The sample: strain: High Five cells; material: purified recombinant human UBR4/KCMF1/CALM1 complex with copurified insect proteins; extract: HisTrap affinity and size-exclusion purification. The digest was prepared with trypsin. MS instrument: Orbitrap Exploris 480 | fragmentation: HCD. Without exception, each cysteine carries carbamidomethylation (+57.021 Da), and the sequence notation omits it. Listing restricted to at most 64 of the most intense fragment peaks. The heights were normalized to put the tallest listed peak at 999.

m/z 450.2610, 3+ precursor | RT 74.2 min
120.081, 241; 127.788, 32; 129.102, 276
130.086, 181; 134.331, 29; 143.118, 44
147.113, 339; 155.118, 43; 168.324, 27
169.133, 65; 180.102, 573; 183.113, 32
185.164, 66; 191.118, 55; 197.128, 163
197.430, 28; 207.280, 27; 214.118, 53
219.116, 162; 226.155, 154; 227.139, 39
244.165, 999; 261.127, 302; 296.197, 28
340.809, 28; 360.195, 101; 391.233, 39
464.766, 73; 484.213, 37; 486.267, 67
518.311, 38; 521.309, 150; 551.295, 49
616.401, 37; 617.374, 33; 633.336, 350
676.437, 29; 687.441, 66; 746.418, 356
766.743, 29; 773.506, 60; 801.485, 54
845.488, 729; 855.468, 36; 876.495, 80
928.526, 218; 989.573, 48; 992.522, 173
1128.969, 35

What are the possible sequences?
{"IM(+15.99)VIFTRIDPK": "99%"}

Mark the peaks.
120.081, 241 imm(F); 127.788, 32 ?; 129.102, 276 y1-H2O
130.086, 181 y1-NH3; 134.331, 29 ?; 143.118, 44 ?
147.113, 339 y1; 155.118, 43 ?; 168.324, 27 ?
169.133, 65 ?; 180.102, 573 y3 2+; 183.113, 32 ?
185.164, 66 ?; 191.118, 55 ?; 197.128, 163 b2-CH4SO
197.430, 28 ?; 207.280, 27 ?; 214.118, 53 ?
219.116, 162 ?; 226.155, 154 y2-H2O; 227.139, 39 y2-NH3
244.165, 999 y2; 261.127, 302 b2; 296.197, 28 b3-CH4SO
340.809, 28 ?; 360.195, 101 b3; 391.233, 39 ?
464.766, 73 ?; 484.213, 37 ?; 486.267, 67 internal TRID
518.311, 38 internal IFTR; 521.309, 150 ?; 551.295, 49 ?
616.401, 37 ?; 617.374, 33 ?; 633.336, 350 ?
676.437, 29 ?; 687.441, 66 ?; 746.418, 356 ?
766.743, 29 ?; 773.506, 60 ?; 801.485, 54 ?
845.488, 729 ?; 855.468, 36 ?; 876.495, 80 y7
928.526, 218 ?; 989.573, 48 y8; 992.522, 173 ?
1128.969, 35 ?

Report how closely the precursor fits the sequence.
Theoretical m/z = 450.2601, thus error = +2.0 ppm.

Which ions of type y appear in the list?
y1, y2, y3, y7 and y8.

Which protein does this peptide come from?
Protein 4.1 homolog isoform X1 (LOC113494423, A0A7E5VJS5), residues 2084 to 2094.